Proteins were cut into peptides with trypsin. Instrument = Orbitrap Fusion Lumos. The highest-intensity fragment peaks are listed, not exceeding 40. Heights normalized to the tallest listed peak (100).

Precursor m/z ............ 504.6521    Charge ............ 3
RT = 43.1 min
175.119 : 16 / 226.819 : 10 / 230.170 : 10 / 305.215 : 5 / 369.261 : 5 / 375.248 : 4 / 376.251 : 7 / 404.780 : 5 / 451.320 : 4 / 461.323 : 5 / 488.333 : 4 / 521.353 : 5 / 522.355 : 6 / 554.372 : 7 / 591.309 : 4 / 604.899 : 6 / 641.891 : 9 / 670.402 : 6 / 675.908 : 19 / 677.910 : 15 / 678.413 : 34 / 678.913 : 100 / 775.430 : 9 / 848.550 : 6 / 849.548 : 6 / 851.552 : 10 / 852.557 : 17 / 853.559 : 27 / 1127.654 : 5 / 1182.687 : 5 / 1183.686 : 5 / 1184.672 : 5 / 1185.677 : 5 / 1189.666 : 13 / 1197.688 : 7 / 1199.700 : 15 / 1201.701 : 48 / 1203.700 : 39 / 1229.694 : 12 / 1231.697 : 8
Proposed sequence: [+304.2071]-K[+304.2071]AISVTER
Posterior probability: 0.90
Alternative assignments: none
Molecular formula: C54[13C]14H120N14[15N]4O19
Share of listed intensity explained: 12%
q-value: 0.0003
Observed mass: 1510.934 Da
Fragment ions: y1 175.119, y5 591.309, y7 775.430, b1^2 369.261, b2^2 404.780, b3^2 461.323, b5^2 554.372, b6^2 604.899, cleaved tag 305.215